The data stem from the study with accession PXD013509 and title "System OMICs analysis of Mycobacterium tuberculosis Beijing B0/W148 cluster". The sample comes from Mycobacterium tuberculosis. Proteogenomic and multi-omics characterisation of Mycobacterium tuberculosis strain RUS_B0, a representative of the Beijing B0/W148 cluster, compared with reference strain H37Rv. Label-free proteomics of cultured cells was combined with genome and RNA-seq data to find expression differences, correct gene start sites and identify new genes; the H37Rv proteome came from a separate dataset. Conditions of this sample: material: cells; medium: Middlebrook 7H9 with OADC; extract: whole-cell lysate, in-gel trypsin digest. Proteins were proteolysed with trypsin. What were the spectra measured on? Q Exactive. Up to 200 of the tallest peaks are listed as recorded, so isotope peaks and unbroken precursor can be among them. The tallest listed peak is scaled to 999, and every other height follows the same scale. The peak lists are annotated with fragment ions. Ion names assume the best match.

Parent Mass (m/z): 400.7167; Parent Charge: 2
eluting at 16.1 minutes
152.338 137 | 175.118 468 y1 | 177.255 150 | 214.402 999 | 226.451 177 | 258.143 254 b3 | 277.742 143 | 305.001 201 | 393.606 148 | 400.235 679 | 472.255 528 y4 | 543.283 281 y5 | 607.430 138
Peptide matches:
* SGLAPAER - 90%
PTMs: none | Formula: C33H57N11O12 | Precursor mass error: +0.0 ppm | Explained intensity: 36% | Species: Mycobacterium tuberculosis | Neutral mass: 799.419 Da | Stretches of unproven order: S1-L3, P5-E7